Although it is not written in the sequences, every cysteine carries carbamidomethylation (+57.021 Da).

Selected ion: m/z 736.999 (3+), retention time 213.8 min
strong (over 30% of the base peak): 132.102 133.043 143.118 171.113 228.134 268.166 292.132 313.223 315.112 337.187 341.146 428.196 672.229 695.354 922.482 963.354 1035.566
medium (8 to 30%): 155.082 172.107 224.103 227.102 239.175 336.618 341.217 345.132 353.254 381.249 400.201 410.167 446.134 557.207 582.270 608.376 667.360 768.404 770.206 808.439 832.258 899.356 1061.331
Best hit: GLGLPGCIPGLLPENS(+79.97)M(+15.99)DCI, probability 90%
Mods: phosphorylation on S16 and oxidation on M17 | Monoisotopic mass: 2207.9666 Da | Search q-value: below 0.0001 | From protein: Histone chaperone ASF1B (ASF1B, Q9NVP2)
Peaks accounted for: 132.102 [y1] | 292.132 [y2] | 1061.331 [y8] | 171.113 [b2] | 228.134 [b3] | 341.217 [b4] | 768.404 [b8] | 922.482 [b10] | 1035.566 [b11] | 963.354 [y8-98] | 143.118 [a2] | 313.223 [a4] | 268.166 [int. GLP] | 315.112 [int. PGC] | 341.146 [int. PEN] | 381.249 [int. LGLP] | 428.196 [int. LPGC] | 582.270 [int. PGCIPG] | 770.206 [int. PENS(+79.97)M(+15.99)D] | 133.043 [Imm-C(cam)]

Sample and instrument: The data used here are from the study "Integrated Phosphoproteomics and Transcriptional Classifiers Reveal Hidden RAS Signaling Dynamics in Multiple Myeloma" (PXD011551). Sample species: Homo sapiens. Experimental condition: health: multiple myeloma; strain: AMO-1; extract: phosphopeptide enrichment (Fe3+-IMAC). Peptides were generated by digestion with trypsin. The mass spectrometer used was Q Exactive Plus, with HCD as the fragmentation method.